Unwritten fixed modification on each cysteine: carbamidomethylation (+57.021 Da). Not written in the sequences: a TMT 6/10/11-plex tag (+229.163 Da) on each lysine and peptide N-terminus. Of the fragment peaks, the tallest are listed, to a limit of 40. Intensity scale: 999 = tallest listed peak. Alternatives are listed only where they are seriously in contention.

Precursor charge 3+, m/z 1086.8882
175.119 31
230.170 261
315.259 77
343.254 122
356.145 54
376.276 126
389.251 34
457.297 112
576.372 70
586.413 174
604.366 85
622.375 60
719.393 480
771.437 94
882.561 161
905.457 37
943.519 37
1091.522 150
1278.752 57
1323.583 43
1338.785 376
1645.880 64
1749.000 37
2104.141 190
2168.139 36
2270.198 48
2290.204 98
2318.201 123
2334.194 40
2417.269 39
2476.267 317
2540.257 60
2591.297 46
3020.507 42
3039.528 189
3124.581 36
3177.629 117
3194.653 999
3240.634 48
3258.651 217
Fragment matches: 376.28 is y1 | 586.41 is y3 | 882.56 is y6 | 1338.79 is y9 | 2168.14 is y16 | 2540.26 is y20 | 343.25 is b1 | 457.30 is b2 | 604.37 is b3 | 719.39 is b4 | 905.46 is b6 | 1091.52 is b8 | 1749.00 is y13-CH4SO | 2104.14 is y16-CH4SO | 2290.20 is y18-CH4SO | 2476.27 is y20-CH4SO | 2591.30 is y21-CH4SO | 315.26 is a1 | 576.37 is a3 | 3258.65 is precursor | 356.15 is internal-EPE | 230.17 is tag ion
Interpretation: LNFN[Deamidated]GEGEPEELM[Oxidation]VDNWRPAQPLK
Posterior probability: 60%
Other possibilities: LNFN[Deamidated]GEGEP[Oxidation]EELMVDNWRPAQPLK (30%)
Neutral mass: 3257.643 Da

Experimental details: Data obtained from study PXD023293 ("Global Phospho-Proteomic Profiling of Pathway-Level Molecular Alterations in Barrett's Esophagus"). Source organism: Homo sapiens. Conditions of this sample: material: esophageal biopsy; multiplexed: Barrett's esophagus, paired adjacent normal and non-Barrett's control biopsies. Enzyme used for proteolysis: trypsin. These spectra were measured on Q Exactive HF-X. Multiply charged fragments may be listed at their singly charged m/z, since the data were charge-deconvoluted.